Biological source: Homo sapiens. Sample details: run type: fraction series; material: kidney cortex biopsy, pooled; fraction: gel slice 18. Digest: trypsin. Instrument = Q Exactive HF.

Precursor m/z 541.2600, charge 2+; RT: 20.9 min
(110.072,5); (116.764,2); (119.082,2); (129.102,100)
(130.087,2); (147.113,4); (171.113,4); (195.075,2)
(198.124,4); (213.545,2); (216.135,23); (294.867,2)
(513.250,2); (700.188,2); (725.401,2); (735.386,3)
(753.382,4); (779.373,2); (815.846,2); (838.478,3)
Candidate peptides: {"KSSSTAPEM(+15.99)K": "90%"}
Chemical formula: C43H76N12O18S
Monoisotopic mass: 1080.5121 Da
Precursor mass error: -6.2 ppm
Bond coverage: 3 of 9
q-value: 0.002
Protein's organism: Homo sapiens
Measured neutral mass: 1080.505 Da
Order not shown by the fragments: K1-S2, S4-M9
Assigned peaks: y1-H2O+ at 129.102; y1-NH3+ at 130.087; y1+ at 147.113; b2-H2O+ at 198.124; b2+ at 216.135; y7+ at 779.373